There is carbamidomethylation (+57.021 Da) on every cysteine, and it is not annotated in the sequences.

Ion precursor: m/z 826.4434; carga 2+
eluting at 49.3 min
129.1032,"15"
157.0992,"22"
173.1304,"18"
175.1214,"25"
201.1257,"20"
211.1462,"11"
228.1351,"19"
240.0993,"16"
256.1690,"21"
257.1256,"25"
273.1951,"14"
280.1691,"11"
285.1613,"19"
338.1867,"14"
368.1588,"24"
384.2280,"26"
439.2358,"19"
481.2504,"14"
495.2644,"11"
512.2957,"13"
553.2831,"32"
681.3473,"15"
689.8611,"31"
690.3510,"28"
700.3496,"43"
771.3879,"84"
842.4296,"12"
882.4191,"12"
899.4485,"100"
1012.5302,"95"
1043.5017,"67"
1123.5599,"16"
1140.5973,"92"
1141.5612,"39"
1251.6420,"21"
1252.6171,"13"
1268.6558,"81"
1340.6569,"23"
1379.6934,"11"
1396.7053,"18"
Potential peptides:
1. VGVQQQLQAFNTYR (prob. 99%)
Chemical formula: C73H114N22O22
Monoisotopic mass: 1650.8478 Da
Precursor error: +14.8 ppm
Matched intensity: 72%
Cleavages seen: 12 of 13
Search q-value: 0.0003
From protein: Spectrin beta chain, non-erythrocytic 1 (SPTBN1, Q01082)
Precursor neutral mass: 1650.872 Da
Cleavage: one end was not made by the enzyme
Identified fragments:
129.1032	a(2)
157.0992	b(2)
175.1214	y(1)
228.1351	internal VQ
256.1690	b(3)
257.1256	internal QQ
285.1613	internal GVQ
338.1867	y(2)
384.2280	b(4)
439.2358	y(3)
495.2644	b(5)-NH3
553.2831	y(4)
689.8611	y(11)-H2O^2+
690.3510	y(11)-NH3^2+
700.3496	y(5)
771.3879	y(6)
882.4191	y(7)-NH3
899.4485	y(7)
1012.5302	y(8)
1123.5599	y(9)-NH3
1140.5973	y(9)
1268.6558	y(10)
1379.6934	y(11)-NH3
1396.7053	y(11)

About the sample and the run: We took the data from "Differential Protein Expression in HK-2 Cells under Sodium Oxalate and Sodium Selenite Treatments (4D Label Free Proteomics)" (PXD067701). The sample comes from Homo sapiens. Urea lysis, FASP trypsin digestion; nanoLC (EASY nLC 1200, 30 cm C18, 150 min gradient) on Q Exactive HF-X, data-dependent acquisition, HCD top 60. Recorded for this sample: strain: HK-2; material: cells; treatment: sodium oxalate. Proteolysis was carried out with trypsin. These are HCD spectra.